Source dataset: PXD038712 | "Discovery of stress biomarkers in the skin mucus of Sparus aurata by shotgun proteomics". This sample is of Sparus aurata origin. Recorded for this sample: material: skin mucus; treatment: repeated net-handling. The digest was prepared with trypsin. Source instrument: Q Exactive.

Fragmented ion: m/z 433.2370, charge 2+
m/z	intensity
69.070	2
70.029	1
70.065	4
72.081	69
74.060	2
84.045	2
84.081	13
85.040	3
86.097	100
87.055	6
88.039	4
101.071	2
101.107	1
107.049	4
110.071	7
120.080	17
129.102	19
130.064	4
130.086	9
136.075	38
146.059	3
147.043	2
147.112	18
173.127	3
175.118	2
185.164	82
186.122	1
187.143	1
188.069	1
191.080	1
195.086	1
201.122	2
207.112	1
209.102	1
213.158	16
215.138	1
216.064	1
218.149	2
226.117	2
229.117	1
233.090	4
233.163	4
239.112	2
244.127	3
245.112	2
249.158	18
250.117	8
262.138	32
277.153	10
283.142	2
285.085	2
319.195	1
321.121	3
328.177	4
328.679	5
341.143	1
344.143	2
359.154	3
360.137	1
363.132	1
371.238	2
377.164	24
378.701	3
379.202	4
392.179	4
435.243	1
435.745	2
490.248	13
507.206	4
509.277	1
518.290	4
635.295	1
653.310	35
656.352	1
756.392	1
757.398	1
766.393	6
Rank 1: VIYLDDK
Posterior probability: 0.99
Mods: none | Monoisotopic mass: 864.4593 Da | Intensity explained: 79% | Measured neutral mass: 864.459 Da
Fragment assignments: 72.081 = Imm-V, 84.081 = Imm-K-NH3, 86.097 = Imm-L/I, 88.039 = Imm-D, 101.107 = Imm-K, 129.102 = y1-H2O, 130.086 = y1-NH3, 136.075 = Imm-Y, 147.112 = y1, 185.164 = a2, 201.122 = int. LD-CO, 213.158 = b2, 229.117 = int. LD, 244.127 = y2-H2O, 245.112 = y2-NH3, 249.158 = int. IY-CO, 262.138 = y2, 277.153 = int. IY, 344.143 = int. LDD, 359.154 = y3-H2O, 360.137 = y3-NH3, 377.164 = y3, 392.179 = int. YLD, 490.248 = y4, 507.206 = int. YLDD, 635.295 = y5-H2O, 653.310 = y5, 766.393 = y6